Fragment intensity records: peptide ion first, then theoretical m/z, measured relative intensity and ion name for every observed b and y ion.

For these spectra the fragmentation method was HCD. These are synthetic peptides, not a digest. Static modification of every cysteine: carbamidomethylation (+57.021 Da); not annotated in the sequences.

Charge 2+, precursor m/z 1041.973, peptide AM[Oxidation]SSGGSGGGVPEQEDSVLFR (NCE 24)
1219.595/100 [y10]
864.352/35 [b11]
435.271/10 [y3]
1489.728/8 [y14]
175.119/6 [y1]
322.187/6 [y2]
621.372/6 [y5]
932.937/5 [y19^2]
993.500/5 [y8]
1375.685/5 [y12]
1432.707/5 [y13]
736.399/4 [y6]
865.441/4 [y7]
1318.664/4 [y11]
219.080/3 [b2]
594.219/3 [b7]
765.283/3 [b10]
1576.760/3 [y15]
1633.782/3 [y16]
1690.803/3 [y17]
306.112/2 [b3]
393.144/2 [b4]
507.187/2 [b6]
534.340/2 [y4]
651.240/2 [b8]
708.262/2 [b9]
845.905/2 [y17^2]
889.421/2 [y18^2]
1090.447/2 [b13]
1122.543/2 [y9]
1648.676/1 [b18]
1864.867/1 [y19]

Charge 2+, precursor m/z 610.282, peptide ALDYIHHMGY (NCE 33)
182.081/100 [y1]
507.202/28 [y4]
1038.483/28 [b9]
300.155/24 [b3]
1035.435/22 [y8]
644.261/21 [y5]
185.128/17 [b2]
757.345/10 [y6]
239.103/7 [y2]
850.421/7 [b7]
920.408/7 [y7]
518.221/5 [y8^2]
463.219/4 [b4]
574.763/4 [y9^2]
713.362/4 [b6]

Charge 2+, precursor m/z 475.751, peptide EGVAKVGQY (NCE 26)
665.362/100 [y6]
182.081/77 [y1]
594.325/52 [y5]
187.071/20 [b2]
769.420/19 [b8]
466.230/15 [y4]
764.430/13 [y7]
821.452/10 [y8]
382.719/9 [y7^2]
286.140/8 [b3]
367.161/7 [y3]
310.140/6 [y2]
584.340/3 [b6]
357.177/2 [b4]
485.272/2 [b5]
333.184/1 [y6^2]
385.214/1 [b8^2]